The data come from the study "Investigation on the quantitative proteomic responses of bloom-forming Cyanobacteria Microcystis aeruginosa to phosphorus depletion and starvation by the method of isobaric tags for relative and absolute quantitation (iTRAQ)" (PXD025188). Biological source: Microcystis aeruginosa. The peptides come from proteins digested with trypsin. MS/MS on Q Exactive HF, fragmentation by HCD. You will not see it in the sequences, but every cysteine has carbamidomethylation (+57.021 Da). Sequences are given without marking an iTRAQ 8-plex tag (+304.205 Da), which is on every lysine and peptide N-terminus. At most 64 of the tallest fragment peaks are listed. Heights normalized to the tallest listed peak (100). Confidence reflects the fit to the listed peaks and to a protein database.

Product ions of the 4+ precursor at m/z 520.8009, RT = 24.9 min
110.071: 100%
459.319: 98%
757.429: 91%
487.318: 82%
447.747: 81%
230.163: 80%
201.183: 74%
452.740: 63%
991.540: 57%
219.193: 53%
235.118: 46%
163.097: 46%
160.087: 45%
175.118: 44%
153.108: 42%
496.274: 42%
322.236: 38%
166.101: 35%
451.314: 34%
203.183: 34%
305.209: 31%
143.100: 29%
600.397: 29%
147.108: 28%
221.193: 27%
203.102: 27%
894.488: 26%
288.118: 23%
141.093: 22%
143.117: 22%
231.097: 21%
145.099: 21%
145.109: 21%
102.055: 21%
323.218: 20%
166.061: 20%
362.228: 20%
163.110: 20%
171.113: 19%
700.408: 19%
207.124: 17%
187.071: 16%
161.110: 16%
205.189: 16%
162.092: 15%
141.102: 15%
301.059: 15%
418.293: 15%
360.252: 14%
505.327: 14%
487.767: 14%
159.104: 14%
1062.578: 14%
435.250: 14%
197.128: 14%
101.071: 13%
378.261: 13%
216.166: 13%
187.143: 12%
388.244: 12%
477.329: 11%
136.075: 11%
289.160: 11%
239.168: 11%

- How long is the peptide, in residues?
  Residue count: 17.

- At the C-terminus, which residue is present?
  R (arginine).

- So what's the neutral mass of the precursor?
  M = (m/z − 1.00728) × 4 = 2079.174 Da.

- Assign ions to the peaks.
  - 175.118: y(1)
- 289.160: y(2)
- 700.408: y(6)
- 757.429: y(7)
- 894.488: y(8)
- 447.747: y(8)++
- 991.540: y(9)
- 496.274: y(9)++
- 1062.578: y(10)
- 505.327: b(2)
- 487.318: b(2)-H2O
- 600.397: b(3)-H2O
- 378.261: a(1)
- 477.329: a(2)
- 288.118: internal TEG
- 101.071: imm Q
- 102.055: imm E
- 110.071: imm H

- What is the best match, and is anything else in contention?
  TVLTEGIAPHGGQLINR - 0.99